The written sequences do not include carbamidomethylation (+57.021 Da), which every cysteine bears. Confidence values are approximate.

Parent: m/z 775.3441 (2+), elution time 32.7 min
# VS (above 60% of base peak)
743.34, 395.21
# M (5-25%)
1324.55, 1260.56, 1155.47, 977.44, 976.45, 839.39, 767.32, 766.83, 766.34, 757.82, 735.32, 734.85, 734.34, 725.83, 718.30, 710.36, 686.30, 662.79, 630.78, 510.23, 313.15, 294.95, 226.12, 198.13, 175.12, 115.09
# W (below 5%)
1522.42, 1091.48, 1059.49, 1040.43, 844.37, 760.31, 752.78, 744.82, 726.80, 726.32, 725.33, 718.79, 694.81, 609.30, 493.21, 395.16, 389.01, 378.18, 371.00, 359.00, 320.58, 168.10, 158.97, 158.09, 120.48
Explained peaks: 158.09 (y1-NH3), 175.12 (y1), 198.13 (a2), 226.12 (b2), 313.15 (b3), 378.18 (y3-NH3), 395.21 (y3), 493.21 (y4-NH3), 510.23 (y4), 609.30 (y5), 630.78 (y11-CH4SO^2+), 662.79 (y11^2+), 710.36 (y6), 718.30 (y12-NH3^2+), 726.80 (y12^2+), 743.34 (parent-CH4SO^2+), 766.34 (parent-H2O^2+), 766.83 (parent-NH3^2+), 839.39 (y7), 976.45 (y8), 1040.43 (b9), 1059.49 (y9-CH4SO), 1091.48 (b10-CH4SO), 1155.47 (b10), 1324.55 (y11)
Best hit: PQSNM[Oxidation]HETVDGYR (confident, 99%)
Modified residues: oxidation on M5
Elemental formula: C63H96N20O24S
Monoisotopic mass: 1548.6627 Da
Error: +7.1 ppm
Intensity explained: 69%
Bonds covered: 10 of 12
Taxon: Homo sapiens
Neutral mass: 1548.674 Da
Residues whose order the peaks leave open: N4-M5, G11-Y12

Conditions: The biological material was derived from Homo sapiens. Precursor fragmentation: HCD.